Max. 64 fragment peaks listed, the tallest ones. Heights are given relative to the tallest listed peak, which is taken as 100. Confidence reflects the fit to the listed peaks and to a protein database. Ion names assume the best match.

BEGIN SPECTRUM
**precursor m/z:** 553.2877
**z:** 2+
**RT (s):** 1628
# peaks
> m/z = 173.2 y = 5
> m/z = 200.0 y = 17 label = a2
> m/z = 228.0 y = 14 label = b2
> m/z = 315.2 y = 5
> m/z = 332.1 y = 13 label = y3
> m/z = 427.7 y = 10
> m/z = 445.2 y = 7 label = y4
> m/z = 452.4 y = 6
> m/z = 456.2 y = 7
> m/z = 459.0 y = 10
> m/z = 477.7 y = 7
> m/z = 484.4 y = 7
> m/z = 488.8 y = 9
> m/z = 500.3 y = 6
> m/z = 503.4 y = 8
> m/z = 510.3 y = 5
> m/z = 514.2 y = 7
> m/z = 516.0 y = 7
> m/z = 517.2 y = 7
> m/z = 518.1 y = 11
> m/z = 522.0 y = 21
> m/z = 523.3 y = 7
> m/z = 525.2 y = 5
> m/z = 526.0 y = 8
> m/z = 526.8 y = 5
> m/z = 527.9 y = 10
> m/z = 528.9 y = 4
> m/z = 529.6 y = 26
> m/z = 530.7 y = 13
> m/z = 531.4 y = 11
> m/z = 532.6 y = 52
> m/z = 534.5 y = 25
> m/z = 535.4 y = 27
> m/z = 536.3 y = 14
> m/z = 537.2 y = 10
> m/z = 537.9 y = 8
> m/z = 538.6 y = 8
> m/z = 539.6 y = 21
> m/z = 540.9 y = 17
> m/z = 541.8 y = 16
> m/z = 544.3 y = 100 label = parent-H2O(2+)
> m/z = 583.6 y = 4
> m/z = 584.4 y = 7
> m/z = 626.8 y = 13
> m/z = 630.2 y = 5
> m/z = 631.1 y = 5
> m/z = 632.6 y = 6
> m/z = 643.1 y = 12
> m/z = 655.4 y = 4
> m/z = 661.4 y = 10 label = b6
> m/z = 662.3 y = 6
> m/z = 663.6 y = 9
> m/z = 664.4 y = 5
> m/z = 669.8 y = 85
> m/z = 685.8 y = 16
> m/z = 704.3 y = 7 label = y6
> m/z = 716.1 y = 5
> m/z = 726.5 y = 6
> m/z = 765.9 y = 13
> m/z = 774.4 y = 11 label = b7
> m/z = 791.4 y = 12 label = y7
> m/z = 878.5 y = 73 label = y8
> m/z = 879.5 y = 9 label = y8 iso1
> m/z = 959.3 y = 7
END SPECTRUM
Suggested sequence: [+57.0215]-AVSSQMIGQK
Confidence in the match: 0.65
Next best: something else (0.35)

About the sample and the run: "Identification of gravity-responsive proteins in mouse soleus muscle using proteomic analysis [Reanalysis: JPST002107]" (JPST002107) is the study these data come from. Organism of origin: Mus musculus. Cleaved with trypsin. Fragmentation by CID; spectra measured on LTQ Orbitrap Elite. Fragment masses are of low resolution, good to about 0.5 m/z.